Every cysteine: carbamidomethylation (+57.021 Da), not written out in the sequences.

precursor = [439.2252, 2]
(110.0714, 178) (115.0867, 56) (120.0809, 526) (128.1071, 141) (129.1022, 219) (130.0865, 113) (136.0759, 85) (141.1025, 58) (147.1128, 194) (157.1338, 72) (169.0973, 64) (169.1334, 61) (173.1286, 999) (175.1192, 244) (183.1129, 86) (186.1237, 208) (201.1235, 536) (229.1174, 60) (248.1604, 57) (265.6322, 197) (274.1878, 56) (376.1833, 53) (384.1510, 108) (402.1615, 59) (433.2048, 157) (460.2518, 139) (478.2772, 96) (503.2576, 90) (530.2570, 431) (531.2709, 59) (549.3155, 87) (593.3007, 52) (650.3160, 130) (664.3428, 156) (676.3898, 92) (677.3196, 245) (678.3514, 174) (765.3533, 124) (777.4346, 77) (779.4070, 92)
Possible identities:
* SIFPGGGDK	99%
PTMs: none | Share of listed intensity explained: 58% | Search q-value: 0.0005
Assigned peaks:
173.1286  a2
201.1235  b2
120.0809  Imm-F
530.2570  y6
677.3196  y7
129.1022  y1-H2O
265.6322  y6++
147.1128  y1
433.2048  y5
130.0865  y1-NH3
384.1510  internal PGGGD
183.1129  b2-H2O
376.1833  y4

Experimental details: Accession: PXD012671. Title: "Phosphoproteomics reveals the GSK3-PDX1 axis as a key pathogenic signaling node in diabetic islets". Organisms in this study: Homo sapiens and Mus musculus. Experimental condition: material: pancreatic islets. Proteolysis: trypsin. Precursors were fragmented using HCD; instrument: Q Exactive.